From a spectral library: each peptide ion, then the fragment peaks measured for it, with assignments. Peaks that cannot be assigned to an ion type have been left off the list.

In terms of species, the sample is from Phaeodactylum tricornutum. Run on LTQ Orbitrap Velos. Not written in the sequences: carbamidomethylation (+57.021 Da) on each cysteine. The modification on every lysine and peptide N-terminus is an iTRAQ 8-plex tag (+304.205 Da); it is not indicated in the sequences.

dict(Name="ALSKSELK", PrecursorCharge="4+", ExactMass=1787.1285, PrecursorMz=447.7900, peak_list={102.05: (13, "imm E"), 199.07: (9, "int. SE-H2O"), 217.08: (11, "int. SE"), 282.70: (11, "y2^2"), 305.21: (26, "whole tag"), 376.25: (68, "b1"), 451.31: (100, "y1"), 489.33: (26, "b2"), 495.83: (5, "b4-H2O^2"), 504.83: (71, "b4^2"), 539.34: (28, "b5-H2O^2"), 548.35: (33, "b5^2"), 564.40: (59, "y2"), 603.85: (9, "b6-H2O^2"), 606.88: (5, "y5^2"), 612.87: (64, "b6^2"), 650.41: (8, "y6^2"), 693.43: (10, "y3"), 780.47: (12, "y4")})
Posterior probability: 99%

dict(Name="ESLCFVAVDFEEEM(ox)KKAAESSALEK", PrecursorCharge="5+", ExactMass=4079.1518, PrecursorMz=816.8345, peak_list={133.04: (27, "imm C(cam)"), 434.25: (14, "b1"), 451.31: (33, "y1"), 503.27: (7, "b2-H2O"), 521.28: (21, "b2"), 580.36: (33, "y2"), 634.37: (45, "b3"), 693.44: (13, "y3"), 766.40: (9, "a4"), 794.40: (80, "b4"), 870.14: (13, "y15^3"), 913.47: (11, "a5"), 919.17: (17, "y16^3"), 938.55: (9, "y6"), 941.47: (100, "b5"), 957.51: (37, "y17^3"), 990.53: (57, "y18^3"), 1014.21: (88, "y19^3"), 1040.53: (25, "b6"), 1047.23: (18, "y20^3"), 1067.58: (8, "y7"), 1096.26: (12, "y21^3"), 1111.57: (27, "b7"), 1129.91: (9, "b22^3"), 1138.63: (7, "y8"), 1149.60: (7, "y22^3"), 1209.67: (9, "y9")})
Posterior probability: 99%